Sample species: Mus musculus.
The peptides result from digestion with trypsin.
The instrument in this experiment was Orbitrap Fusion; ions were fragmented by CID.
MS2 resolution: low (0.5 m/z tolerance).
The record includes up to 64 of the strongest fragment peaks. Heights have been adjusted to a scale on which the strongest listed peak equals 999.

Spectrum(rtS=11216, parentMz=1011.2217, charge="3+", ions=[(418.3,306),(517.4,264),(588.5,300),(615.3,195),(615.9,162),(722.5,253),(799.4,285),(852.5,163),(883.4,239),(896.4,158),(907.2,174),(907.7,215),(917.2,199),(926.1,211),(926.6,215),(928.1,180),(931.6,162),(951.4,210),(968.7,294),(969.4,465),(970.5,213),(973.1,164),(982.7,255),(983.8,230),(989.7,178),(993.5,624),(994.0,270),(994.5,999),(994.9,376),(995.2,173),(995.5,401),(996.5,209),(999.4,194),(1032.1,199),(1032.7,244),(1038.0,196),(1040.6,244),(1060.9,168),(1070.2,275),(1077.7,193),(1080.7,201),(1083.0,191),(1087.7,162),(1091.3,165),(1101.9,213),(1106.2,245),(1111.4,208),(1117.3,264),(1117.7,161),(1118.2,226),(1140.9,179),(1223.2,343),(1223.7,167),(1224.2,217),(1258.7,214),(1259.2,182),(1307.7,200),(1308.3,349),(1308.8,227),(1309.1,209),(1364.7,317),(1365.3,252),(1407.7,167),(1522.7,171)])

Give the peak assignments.
418.3 [y(3)]; 799.4 [y(6)]; 969.4 [y(8)]; 1040.6 [y(9)]; 1407.7 [y(12)]; 1522.7 [y(13)]; 517.4 [b(2)]; 588.5 [b(3)]; 982.7 [b(7)]; 928.1 [b(15)++]; 1032.1 [b(17)++]; 1117.3 [b(19)++]; 1060.9 [b(18)++ or y(19)++]; 1307.7 [y(24)++ or b(22)++]; 970.5 [y(8) iso1]

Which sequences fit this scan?
[+304.2054]-LVAPLLATVTILDDDHAGIFSFQDR
Probability: 99%

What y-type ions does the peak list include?
y3, y6, y8, y9, y12 and y13.

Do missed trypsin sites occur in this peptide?
The peptide contains none.

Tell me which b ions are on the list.
b2, b3, b7, b15, b17 and b19.

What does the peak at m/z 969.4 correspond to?
m/z: 969.4 | Ion: y(8) | Description: the last 8 residues (GIFSFQDR), charge 1+